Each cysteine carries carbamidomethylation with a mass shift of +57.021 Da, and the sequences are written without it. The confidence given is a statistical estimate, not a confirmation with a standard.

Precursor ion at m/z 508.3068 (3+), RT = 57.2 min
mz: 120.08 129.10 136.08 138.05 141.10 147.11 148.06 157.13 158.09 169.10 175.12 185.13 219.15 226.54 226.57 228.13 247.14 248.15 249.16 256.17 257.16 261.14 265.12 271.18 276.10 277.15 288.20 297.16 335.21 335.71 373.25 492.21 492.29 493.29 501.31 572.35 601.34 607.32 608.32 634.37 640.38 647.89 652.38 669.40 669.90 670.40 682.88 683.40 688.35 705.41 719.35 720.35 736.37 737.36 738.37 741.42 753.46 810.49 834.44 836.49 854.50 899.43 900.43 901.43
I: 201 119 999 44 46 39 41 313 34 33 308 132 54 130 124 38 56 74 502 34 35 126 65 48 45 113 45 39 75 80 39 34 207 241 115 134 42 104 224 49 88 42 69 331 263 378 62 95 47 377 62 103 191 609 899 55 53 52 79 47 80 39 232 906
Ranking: {"IAALRDITPAQVVR": 0.99}
PTMs: none; Explained intensity: 29%; Cleavages seen: 10 of 13; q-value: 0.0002; Protein match: Small ribosomal subunit protein uS5 (rpsE, A0ABX5QRI3); Protein's organism: Fervidobacterium changbaicum
Peak assignments: a2 at 157.13, y1-NH3 at 158.09, y1 at 175.12, b2 at 185.13, b3 at 256.17, y2-NH3 at 257.16, int PAQ at 297.16, y6++ at 335.21, y3 at 373.25, y4 at 501.31, y5 at 572.35, y11++ at 634.37, b6 at 640.38, y6-NH3 at 652.38, y6 at 669.40, y12++ at 669.90, y12++ 13C at 670.40, y13++ at 705.41, b7 at 753.46, b8-H2O at 836.49, b8 at 854.50

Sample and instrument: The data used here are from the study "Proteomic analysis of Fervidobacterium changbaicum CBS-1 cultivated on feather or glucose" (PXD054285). The origin of the sample is Fervidobacterium changbaicum. The sample: strain: CBS-1; genome: CP026721. Digestion of the proteins employed trypsin. What were the spectra measured on? Orbitrap Exploris 480.